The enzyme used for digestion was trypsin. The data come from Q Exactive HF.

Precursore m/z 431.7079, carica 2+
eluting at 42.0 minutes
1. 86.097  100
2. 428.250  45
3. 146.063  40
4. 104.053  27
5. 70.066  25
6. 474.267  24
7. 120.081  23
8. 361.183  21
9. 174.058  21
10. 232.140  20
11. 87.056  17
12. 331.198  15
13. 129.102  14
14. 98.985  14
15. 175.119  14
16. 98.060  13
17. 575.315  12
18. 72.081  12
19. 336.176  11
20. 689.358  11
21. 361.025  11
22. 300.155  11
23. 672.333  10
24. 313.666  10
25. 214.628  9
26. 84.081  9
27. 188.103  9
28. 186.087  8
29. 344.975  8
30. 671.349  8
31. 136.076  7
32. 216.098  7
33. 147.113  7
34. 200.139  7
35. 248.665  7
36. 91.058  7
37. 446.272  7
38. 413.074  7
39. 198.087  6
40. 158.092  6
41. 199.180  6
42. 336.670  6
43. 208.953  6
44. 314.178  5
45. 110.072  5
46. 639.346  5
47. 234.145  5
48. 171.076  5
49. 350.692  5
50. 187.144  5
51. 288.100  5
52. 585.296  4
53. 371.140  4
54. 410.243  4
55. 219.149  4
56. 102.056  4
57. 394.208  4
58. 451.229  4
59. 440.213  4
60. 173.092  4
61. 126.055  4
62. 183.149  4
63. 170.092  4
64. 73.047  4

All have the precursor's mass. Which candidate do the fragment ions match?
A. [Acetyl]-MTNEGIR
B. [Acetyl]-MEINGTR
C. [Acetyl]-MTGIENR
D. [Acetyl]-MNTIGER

D. Compare the matched b and y ions: 4 for A, 3 for B, 3 for C and 7 for D.

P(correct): 0.99
Fragment matches: 86.10 (immonium L/I); 87.06 (immonium N); 102.06 (immonium E); 104.05 (immonium M); 146.06 (a1); 158.09 (y1-NH3); 174.06 (b1); 175.12 (y1); 188.10 (int. NT-CO); 198.09 (int. NT-H2O); 216.10 (int. NT); 288.10 (b2); 300.16 (int. IGE); 336.18 (y6-H2O(2+)); 336.67 (y6-NH3(2+)); 361.18 (y3); 371.14 (b3-H2O); 474.27 (y4); 575.32 (y5); 671.35 (y6-H2O); 672.33 (y6-NH3); 689.36 (y6)